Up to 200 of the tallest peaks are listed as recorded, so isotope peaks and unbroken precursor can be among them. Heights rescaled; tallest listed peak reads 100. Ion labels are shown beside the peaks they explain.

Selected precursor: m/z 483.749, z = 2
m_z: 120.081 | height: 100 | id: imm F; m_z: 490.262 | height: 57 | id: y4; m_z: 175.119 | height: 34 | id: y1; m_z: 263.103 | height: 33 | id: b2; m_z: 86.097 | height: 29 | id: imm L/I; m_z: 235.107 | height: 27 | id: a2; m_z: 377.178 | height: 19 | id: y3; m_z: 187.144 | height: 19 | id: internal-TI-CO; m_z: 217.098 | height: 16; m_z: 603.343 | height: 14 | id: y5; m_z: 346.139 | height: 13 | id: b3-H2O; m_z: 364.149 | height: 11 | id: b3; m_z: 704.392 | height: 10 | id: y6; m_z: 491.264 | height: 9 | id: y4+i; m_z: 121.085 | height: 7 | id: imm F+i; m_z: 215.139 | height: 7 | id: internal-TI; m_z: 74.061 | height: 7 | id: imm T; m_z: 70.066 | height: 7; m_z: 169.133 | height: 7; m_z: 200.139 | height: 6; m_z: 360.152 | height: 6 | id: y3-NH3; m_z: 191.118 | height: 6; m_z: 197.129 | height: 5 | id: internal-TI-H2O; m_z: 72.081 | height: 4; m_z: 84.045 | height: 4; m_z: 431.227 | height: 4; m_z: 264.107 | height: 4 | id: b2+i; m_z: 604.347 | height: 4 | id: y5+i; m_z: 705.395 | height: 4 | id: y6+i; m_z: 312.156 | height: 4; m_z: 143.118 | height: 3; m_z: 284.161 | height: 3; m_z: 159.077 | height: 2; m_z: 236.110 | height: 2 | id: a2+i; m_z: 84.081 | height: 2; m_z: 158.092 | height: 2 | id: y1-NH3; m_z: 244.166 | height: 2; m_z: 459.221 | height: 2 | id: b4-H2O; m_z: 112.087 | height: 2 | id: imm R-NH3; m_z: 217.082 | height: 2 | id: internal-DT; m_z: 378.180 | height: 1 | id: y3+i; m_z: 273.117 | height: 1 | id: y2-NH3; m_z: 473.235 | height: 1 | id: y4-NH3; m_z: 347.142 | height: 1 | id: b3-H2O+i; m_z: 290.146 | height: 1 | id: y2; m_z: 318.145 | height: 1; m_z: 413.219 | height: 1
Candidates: {"FDTIISDR": "secure, 99%"}
Chemical formula: C42H67N11O15
Monoisotopic mass: 965.4818 Da
Share of listed intensity explained: 86%
Bond coverage: 6 of 7
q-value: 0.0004
Precursor neutral mass: 965.483 Da

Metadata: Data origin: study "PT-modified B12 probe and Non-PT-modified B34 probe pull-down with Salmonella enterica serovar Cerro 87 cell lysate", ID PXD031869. Material from Salmonella enterica subsp. enterica serovar Cerro was analysed. Proteolytic enzyme: trypsin. Data were collected on Q Exactive.